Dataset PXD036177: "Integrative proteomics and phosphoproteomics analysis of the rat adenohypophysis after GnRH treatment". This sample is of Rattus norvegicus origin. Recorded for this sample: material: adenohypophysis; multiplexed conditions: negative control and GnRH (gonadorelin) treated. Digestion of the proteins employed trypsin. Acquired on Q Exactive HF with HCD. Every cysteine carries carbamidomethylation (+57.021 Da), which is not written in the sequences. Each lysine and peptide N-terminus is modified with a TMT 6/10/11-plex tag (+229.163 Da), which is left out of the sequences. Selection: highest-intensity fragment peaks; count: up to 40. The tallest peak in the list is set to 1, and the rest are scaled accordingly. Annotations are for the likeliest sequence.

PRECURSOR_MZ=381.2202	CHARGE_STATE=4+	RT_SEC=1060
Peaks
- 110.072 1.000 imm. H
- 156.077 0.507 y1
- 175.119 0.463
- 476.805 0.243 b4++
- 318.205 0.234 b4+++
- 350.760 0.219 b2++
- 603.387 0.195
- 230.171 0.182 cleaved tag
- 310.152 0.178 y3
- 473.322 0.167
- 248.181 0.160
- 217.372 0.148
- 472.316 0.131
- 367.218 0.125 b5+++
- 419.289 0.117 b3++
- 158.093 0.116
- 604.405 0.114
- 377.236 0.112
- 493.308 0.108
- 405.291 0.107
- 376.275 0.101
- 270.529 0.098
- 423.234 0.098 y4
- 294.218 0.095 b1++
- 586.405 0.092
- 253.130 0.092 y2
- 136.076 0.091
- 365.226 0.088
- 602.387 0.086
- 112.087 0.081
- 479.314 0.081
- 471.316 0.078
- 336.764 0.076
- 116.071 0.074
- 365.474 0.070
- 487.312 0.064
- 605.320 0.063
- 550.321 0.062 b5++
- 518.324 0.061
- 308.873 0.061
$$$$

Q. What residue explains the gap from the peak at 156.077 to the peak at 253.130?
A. gap=97.053; residue=proline (P); residue mass=97.053

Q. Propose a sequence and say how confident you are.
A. KLHDM(+15.99)LGPH
Probability: 99%

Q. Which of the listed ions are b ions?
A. b1, b2, b3, b4 and b5.